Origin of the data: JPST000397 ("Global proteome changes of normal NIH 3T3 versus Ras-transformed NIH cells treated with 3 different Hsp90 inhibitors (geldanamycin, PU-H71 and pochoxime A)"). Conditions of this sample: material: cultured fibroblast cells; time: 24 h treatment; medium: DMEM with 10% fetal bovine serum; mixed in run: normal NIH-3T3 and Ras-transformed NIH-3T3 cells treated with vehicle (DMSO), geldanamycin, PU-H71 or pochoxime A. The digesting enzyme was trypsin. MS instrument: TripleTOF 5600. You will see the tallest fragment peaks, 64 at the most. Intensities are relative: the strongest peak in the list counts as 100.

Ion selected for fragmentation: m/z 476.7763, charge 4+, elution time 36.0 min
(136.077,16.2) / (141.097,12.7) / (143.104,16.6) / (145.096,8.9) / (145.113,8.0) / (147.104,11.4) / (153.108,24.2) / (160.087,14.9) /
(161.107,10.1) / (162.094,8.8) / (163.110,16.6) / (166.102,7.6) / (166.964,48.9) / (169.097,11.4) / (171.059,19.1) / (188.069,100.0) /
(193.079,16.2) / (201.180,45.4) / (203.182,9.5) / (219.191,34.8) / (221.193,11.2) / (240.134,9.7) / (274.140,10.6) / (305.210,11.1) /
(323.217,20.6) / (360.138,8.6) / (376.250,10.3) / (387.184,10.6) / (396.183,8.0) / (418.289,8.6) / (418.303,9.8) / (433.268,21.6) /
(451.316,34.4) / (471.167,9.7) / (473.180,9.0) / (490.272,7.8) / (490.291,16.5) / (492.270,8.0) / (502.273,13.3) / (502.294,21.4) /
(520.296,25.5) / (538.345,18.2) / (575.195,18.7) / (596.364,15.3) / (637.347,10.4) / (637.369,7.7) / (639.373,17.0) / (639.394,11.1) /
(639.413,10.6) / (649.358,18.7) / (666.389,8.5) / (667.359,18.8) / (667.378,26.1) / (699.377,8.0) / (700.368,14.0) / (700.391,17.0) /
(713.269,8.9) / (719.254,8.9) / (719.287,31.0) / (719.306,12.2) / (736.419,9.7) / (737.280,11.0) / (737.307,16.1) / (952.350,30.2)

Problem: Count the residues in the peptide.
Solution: The peptide is 13 residues long.

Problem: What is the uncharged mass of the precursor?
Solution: M = (m/z − 1.00728) × 4 = 1903.076 Da.

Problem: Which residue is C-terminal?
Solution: Lysine (K).

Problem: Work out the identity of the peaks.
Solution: y1 at 451.316; y2 at 538.345; y3 at 639.394; y11++ at 736.419; b1 at 376.250; b2 at 433.268; b3 at 520.296; b4 at 667.378; b3-H2O at 502.294; b4-H2O at 649.358; a4 at 639.373; intact tag at 305.210

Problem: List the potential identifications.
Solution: (itraq8)-AGSFITGIDVTSK(itraq8)
Match confidence: 99%